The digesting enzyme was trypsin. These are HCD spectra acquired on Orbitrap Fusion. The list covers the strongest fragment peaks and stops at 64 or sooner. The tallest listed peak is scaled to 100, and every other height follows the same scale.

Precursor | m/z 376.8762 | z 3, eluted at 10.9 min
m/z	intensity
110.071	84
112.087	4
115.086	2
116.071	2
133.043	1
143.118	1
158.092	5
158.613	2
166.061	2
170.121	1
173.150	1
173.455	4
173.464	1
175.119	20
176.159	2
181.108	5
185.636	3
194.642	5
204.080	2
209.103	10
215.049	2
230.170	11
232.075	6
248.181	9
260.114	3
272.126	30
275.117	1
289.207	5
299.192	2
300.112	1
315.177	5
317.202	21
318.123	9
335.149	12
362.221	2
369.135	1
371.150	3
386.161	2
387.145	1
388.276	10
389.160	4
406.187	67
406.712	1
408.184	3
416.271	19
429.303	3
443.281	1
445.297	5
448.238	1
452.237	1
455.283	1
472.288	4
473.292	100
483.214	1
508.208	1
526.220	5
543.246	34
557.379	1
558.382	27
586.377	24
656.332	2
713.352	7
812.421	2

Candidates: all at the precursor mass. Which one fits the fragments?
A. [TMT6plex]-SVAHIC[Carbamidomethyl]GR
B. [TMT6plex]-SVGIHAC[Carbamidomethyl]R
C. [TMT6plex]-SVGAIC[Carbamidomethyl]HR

Best fit: B
Tally of matched b and y ions: 6 for A, 14 for B and 8 for C.

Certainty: high
Ions assigned: immonium H (110.071), immonium R-17 (112.087), immonium C(cam) (133.043), y1-17 (158.092), y1 (175.119), internal HA-28 (181.108), internal AC[Carbamidomethyl]-28 (204.080), internal HA (209.103), tag ion (230.170), internal AC[Carbamidomethyl] (232.075), y4(2+) (272.126), a1 (289.207), b1 (317.202), y2-17 (318.123), y2 (335.149), b5(2+) (362.221), internal HAC[Carbamidomethyl] (369.135), a2 (388.276), y3-17 (389.160), y3 (406.187), y7(2+) (406.712), b2 (416.271), a3 (445.297), b3-18 (455.283), b3 (473.292), y4-17 (526.220), y4 (543.246), a4 (558.382), b4 (586.377), y5 (656.332), y6 (713.352), y7 (812.421)